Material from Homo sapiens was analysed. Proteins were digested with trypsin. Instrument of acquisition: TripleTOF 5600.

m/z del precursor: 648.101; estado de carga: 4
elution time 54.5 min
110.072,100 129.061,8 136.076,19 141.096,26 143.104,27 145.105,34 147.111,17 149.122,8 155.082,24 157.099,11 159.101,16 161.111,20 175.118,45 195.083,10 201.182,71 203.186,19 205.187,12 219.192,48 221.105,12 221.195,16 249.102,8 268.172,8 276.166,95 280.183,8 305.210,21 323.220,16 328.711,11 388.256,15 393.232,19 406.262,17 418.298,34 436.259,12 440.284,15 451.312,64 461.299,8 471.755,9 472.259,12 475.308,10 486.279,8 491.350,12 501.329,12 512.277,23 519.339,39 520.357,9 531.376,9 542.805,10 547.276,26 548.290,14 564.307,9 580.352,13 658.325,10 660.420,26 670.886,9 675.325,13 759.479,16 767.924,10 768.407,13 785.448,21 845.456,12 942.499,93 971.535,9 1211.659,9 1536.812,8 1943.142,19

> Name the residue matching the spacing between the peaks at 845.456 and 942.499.
The residue mass of proline (P) is 97.053, which matches the gap of 97.043.

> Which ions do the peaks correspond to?
175.118 y1 +R
276.166 y2 +T
547.276 y5 +GVD
845.456 y8 +GLQ
942.499 y9 +P
471.755 y9 2+
406.262 b1 +(itraq8)-T
519.339 b2 +L
328.711 b3 2+ +H
785.448 b4 +E
393.232 b4 2+
971.535 b5 +W
542.805 b6 2+ +L
512.277 b10 3+
472.259 y4-H2O
658.325 y6-NH3
548.290 y11-NH3 2+
501.329 b2-H2O
491.350 a2
155.082 int PG
157.099 int GV
110.072 H immonium

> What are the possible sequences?
(itraq8)-TLHEWLQQHGIPGLQGVDTR
Conf.: 0.99

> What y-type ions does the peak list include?
y1, y2, y5, y8 and y9.

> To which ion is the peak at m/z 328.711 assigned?
The peak at m/z 328.711 is b3 2+: the first 3 residues (TLH), charge 2+.

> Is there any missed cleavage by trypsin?
Missed sites: 0.

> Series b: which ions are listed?
b1, b2, b3, b4, b5, b6 and b10.